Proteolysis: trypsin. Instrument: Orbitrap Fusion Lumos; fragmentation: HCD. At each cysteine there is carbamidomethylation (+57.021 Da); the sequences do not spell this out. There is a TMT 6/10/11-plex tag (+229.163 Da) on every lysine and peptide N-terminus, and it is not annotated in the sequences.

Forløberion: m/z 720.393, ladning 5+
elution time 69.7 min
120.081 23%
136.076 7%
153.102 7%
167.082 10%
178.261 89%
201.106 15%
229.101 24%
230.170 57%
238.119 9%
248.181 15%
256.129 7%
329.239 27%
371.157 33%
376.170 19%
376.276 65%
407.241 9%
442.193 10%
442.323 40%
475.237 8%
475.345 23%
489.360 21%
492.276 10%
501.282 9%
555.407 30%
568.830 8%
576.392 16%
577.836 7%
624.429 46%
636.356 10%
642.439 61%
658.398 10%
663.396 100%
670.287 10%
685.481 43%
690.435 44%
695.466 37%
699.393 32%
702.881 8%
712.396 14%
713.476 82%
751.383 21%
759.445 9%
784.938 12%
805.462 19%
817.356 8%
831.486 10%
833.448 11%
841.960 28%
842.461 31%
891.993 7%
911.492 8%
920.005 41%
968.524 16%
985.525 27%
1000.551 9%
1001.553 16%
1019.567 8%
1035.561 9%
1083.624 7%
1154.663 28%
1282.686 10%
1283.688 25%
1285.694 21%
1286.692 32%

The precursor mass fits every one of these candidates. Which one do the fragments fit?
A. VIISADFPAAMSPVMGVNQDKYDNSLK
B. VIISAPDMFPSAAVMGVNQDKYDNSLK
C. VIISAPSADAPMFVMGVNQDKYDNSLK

Candidate C. A count of matched b and y ions gives 16 for A, 16 for B and 18 for C.

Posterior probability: 99%
Fragment annotation:
y1: 376.276
y2: 489.360
y3: 576.392
y4: 690.435
y5: 805.462
y6: 968.524
y7++: 663.396
y9++: 784.938
y10++: 841.960
y12++: 920.005
y13++: 985.525
b1: 329.239
b2: 442.323
b3: 555.407
b4: 642.439
b5: 713.476
b9: 1083.624
b10: 1154.663
y8-NH3++: 712.396
y10-NH3++: 833.448
y12-NH3++: 911.492
b4-H2O: 624.429
b5-H2O: 695.466
a5: 685.481
int(PM-CO): 201.106
int(PM): 229.101
int(SAP-H2O): 238.119
int(SAP): 256.129
int(PSAD): 371.157
int(PMF): 376.170
int(PSADA): 442.193
int(PMFV): 475.237
int(DKY): 636.356
int(DKYD): 751.383
imm(F): 120.081
imm(Y): 136.076
tag ion: 230.170
y10++ isotope: 842.461